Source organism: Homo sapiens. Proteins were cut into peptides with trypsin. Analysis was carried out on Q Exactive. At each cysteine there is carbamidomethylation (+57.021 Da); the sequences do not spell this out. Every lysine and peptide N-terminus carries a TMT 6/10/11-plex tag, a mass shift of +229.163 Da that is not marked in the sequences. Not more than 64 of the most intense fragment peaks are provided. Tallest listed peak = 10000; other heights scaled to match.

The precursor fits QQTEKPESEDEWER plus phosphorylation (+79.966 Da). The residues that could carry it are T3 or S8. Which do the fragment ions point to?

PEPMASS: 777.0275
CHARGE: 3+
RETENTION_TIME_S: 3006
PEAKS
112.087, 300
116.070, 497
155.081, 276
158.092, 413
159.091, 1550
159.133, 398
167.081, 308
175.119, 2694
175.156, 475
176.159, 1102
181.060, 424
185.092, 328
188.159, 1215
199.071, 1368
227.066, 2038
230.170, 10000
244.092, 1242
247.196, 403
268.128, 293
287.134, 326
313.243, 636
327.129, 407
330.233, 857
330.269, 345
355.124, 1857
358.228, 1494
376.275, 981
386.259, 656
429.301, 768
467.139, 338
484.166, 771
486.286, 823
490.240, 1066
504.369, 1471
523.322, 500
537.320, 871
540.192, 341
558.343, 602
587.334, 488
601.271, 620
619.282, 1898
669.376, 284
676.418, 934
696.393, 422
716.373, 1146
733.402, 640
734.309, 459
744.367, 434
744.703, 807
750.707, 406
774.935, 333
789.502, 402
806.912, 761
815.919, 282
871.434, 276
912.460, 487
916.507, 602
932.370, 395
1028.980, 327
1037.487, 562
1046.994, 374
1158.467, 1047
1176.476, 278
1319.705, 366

Agreement with b(5)²⁺ at 537.320, b(3) at 587.334 and b(4) at 716.373 is found for S8 but not for T3. QQTEKPES[+79.9663]EDEWER, modified at S8.

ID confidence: confident
Ion assignments: 175.119 (y(1)) | 490.240 (y(3)) | 619.282 (y(4)) | 734.309 (y(5)) | 358.228 (b(1)) | 486.286 (b(2)) | 587.334 (b(3)) | 716.373 (b(4)) | 537.320 (b(5)²⁺) | 158.092 (y(1)-NH3) | 287.134 (y(2)-NH3) | 601.271 (y(4)-H2O) | 932.370 (y(7)-H3PO4) | 1158.467 (y(9)-H3PO4) | 806.912 (b(10)-H3PO4²⁺) | 871.434 (b(11)-H3PO4²⁺) | 330.233 (a(1)) | 744.367 (precursor-H3PO4³⁺) | 112.087 (Imm-R-NH3) | 159.091 (Imm-W) | 230.170 (whole tag) | 744.703 (precursor-H3PO4³⁺ isotope)